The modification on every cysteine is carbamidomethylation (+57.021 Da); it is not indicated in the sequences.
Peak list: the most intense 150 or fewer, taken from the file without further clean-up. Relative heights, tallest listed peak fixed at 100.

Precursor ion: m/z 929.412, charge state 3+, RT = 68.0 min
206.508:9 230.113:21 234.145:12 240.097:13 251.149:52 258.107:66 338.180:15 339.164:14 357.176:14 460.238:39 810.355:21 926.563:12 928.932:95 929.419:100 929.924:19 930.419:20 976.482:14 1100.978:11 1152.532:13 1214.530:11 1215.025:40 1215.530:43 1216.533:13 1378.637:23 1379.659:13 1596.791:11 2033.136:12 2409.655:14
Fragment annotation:
y2 +SK: 234.145
y4 +PE: 460.238
y10: 1152.532
y12 +PE: 1378.637
b2 +QE: 258.107
b3 +V: 357.176
b2-18: 240.097
b3-18: 339.164
a2: 230.113
Putative peptide: QEVPM[+15.9949]CTDSESKPEVSQYTNPESK
Confidence: 90%
PTMs: oxidation on M5; Elemental formula: C114H180N30O47S2; Theoretical neutral mass: 2785.2059 Da; Backbone bonds with an ion: 6 of 23; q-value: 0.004; Organism: Mus musculus; Order taken from the database: Q1-E2, P4-K12, P13-E14, V15-N20, P21-E22, S23-K24

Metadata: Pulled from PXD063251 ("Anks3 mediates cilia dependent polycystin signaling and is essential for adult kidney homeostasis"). In terms of species, the sample is from Mus musculus. Recorded for this sample: strain: Pkd1 flox/flox; Pax8rtTA; TetOCre; material: primary kidney cell culture; extract: anti-Anks3 immunoprecipitate, 75 kDa gel band. Protein cleavage by trypsin. These spectra were measured on Q Exactive Plus.